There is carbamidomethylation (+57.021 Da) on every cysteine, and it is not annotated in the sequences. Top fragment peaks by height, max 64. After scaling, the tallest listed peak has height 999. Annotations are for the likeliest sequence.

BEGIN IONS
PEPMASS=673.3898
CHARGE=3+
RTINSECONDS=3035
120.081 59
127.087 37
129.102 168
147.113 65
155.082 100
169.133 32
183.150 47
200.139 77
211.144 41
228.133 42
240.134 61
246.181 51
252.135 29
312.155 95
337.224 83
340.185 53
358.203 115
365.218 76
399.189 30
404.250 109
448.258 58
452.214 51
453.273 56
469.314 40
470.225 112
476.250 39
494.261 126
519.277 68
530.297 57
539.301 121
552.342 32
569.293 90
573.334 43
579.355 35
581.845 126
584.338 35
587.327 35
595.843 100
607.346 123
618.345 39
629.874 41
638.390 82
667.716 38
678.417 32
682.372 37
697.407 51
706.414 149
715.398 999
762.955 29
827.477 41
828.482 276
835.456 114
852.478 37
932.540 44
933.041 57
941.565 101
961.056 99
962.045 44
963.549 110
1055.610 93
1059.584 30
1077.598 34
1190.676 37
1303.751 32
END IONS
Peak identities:
y1 +K: 147.113
y2 +V: 246.181
y4 +SA: 404.250
y5 +D: 519.277
y6 +V: 618.345
y7 +P: 715.398
y7++: 358.203
y8 +L: 828.482
y9 +I: 941.565
y10 +N: 1055.610
y14++: 762.955
y15++ +E: 827.477
y17++ +PL: 932.540
y18++ +G: 961.056
b2 +PG: 155.082
b3 +P: 252.135
b4 +L: 365.218
b5 +E: 494.261
b6 +L: 607.346
b7 +V: 706.414
b8 +E: 835.456
b9 +K: 963.549
b10 +N: 1077.598
b10++: 539.301
b11 +I: 1190.676
b11++: 595.843
b12 +L: 1303.751
y1-H2O: 129.102
y13-H2O++: 697.407
b5-H2O: 476.250
b10-H2O: 1059.584
b10-H2O++: 530.297
b11-NH3++: 587.327
a2: 127.087
a4: 337.224
a7: 678.417
p-NH3+++: 667.716
internal PL-CO: 183.150
internal NI-CO: 200.139
internal PL: 211.144
internal NI: 228.133
internal PVD: 312.155
internal PLE: 340.185
internal PVDS: 399.189
internal PLEL: 453.273
internal KNIL: 469.314
internal PVDSA: 470.225
internal PLELV: 552.342
internal PVDSAV: 569.293
y17++ 13C: 933.041
Top candidate: PGPLELVEKNILPVDSAVK, 0.99
Modifications: none
Monoisotopic mass: 2017.1459 Da
Mass error: +0.8 ppm

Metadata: Recorded for this sample: run type: standard. Fragment ions were generated by HCD. The sample consists of synthetic peptides.